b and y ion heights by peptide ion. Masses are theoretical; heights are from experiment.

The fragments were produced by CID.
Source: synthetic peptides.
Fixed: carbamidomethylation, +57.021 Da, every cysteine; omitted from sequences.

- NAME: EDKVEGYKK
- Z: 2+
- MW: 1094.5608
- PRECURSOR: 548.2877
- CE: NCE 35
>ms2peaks
	426.253 / 100 <y7^2+>
	475.235 / 29 <b8^2+>
	483.766 / 86 <y8^2+>
	495.293 / 43 <y4>
	624.335 / 43 <y5>
	723.404 / 43 <y6>
	949.463 / 43 <b8>
//

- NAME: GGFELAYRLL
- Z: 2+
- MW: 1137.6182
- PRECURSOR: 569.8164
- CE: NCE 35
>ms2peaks
	245.186 / 29 <y2>
	262.119 / 3 <b3>
	391.161 / 9 <b4>
	401.287 / 30 <y3>
	439.261 / 4 <y7^2+>
	447.727 / 44 <b8^2+>
	504.245 / 100 <b5>
	512.795 / 16 <y8^2+>
	541.306 / 99 <y9^2+>
	564.350 / 24 <y4>
	575.282 / 1 <b6>
	635.388 / 48 <y5>
	738.346 / 18 <b7>
	748.472 / 18 <y6>
	877.514 / 6 <y7>
	894.447 / 75 <b8>
	1007.531 / 28 <b9>
//

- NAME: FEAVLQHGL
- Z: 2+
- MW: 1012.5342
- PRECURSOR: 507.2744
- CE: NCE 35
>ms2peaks
	277.118 / 57 <b2>
	326.182 / 13 <y3>
	348.155 / 30 <b3>
	369.219 / 2 <y7^2+>
	413.216 / 4 <b7^2+>
	433.740 / 3 <y8^2+>
	441.727 / 12 <b8^2+>
	447.224 / 24 <b4>
	454.241 / 17 <y4>
	560.308 / 9 <b5>
	567.325 / 61 <y5>
	666.393 / 27 <y6>
	688.366 / 5 <b6>
	737.430 / 100 <y7>
	825.425 / 3 <b7>
	866.473 / 3 <y8>
	882.447 / 1 <b8>
//

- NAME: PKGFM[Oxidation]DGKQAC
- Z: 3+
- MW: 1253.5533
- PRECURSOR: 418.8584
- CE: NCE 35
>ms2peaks
	179.048 / 41 <y1>
	226.155 / 5 <b2>
	250.086 / 9 <y2>
	282.134 / 2 <y5^2+>
	283.176 / 3 <b3>
	289.144 / 5 <b5^2+>
	339.647 / 5 <y6^2+>
	346.657 / 22 <b6^2+>
	375.168 / 12 <b7^2+>
	378.144 / 7 <y3>
	413.165 / 33 <y7^2+>
	430.245 / 5 <b4>
	439.215 / 9 <b8^2+>
	486.699 / 3 <y8^2+>
	503.245 / 16 <b9^2+>
	506.239 / 29 <y4>
	515.210 / 12 <y9^2+>
	538.763 / 100 <b10^2+>
	563.261 / 26 <y5>
	577.280 / 5 <b5>
	579.258 / 24 <y10^2+>
	678.288 / 34 <y6>
	692.307 / 5 <b6>
	877.424 / 2 <b8>
//

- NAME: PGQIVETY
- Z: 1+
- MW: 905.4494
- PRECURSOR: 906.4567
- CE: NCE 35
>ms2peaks
	283.129 / 34 <y2>
	396.224 / 44 <b4>
	412.171 / 2 <y3>
	495.293 / 59 <b5>
	511.240 / 3 <y4>
	624.324 / 71 <y5>
	725.383 / 100 <b7>
	752.383 / 2 <y6>
//

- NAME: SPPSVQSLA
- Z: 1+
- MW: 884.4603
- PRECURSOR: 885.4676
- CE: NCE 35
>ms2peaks
	282.145 / 1 <b3>
	418.230 / 3 <y4>
	468.245 / 6 <b5>
	517.298 / 1 <y5>
	596.304 / 19 <b6>
	683.336 / 13 <b7>
	701.383 / 15 <y7>
	796.420 / 100 <b8>
	798.436 / 5 <y8>
//

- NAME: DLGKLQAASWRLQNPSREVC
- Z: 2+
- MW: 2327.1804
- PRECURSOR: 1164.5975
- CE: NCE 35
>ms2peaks
	747.345 / 5 <y6>
	837.412 / 1 <y14^2+>
	861.388 / 2 <y7>
	957.984 / 2 <y16^2+>
	961.521 / 5 <b17^2+>
	989.447 / 1 <y8>
	1022.031 / 3 <y17^2+>
	1026.043 / 14 <b18^2+>
	1050.542 / 4 <y18^2+>
	1075.577 / 10 <b19^2+>
	1102.531 / 6 <y9>
	1107.084 / 100 <y19^2+>
	1226.664 / 2 <b11>
	1339.748 / 1 <b12>
	1467.807 / 3 <b13>
	1581.850 / 5 <b14>
//